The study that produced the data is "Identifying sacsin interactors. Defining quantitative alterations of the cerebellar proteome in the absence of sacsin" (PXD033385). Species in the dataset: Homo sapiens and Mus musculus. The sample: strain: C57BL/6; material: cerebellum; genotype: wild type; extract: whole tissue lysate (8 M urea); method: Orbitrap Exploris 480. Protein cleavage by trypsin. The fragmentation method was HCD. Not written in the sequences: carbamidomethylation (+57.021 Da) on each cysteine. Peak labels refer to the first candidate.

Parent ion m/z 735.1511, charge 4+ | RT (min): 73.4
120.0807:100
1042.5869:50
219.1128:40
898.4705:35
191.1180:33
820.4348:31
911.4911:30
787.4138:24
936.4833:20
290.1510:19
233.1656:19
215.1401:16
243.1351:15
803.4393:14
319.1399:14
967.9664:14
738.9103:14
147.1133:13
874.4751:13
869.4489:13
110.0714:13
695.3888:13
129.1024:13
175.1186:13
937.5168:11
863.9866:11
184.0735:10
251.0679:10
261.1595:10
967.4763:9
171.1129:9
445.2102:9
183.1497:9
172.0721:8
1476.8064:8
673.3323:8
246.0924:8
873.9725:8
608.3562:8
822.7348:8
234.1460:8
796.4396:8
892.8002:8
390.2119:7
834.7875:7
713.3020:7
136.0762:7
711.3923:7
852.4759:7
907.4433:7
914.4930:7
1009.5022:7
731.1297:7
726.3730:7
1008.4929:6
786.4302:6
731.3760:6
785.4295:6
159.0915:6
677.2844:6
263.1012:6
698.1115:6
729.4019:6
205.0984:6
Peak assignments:
mz,ion
147.1133,y1 +K
234.1460,y2 +S
1476.8064,y13
738.9103,y13^2
863.9866,y15^2 +HI
937.5168,y16^2 +F
1042.5869,y18^2 +PI
695.3888,y18^3
785.4295,y21^3 +GNV
219.1128,b2 +FA
290.1510,b3 +A
731.3760,b13^2
129.1024,y1-18
191.1180,a2
319.1399,int FGN
608.3562,int PIFHI
110.0714,imm(H)
120.0807,imm(F)
Peptide matches:
  FAAFFGNVPIFHIPGRTFPVDILFSK, 90%
Modifications: none | Monoisotopic mass: 2936.5741 Da | Precursor error: +0.4 ppm | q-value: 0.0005 | Order not shown by the fragments: F1-A2, G6-V8, P9-I10, H12-I13, P14-F24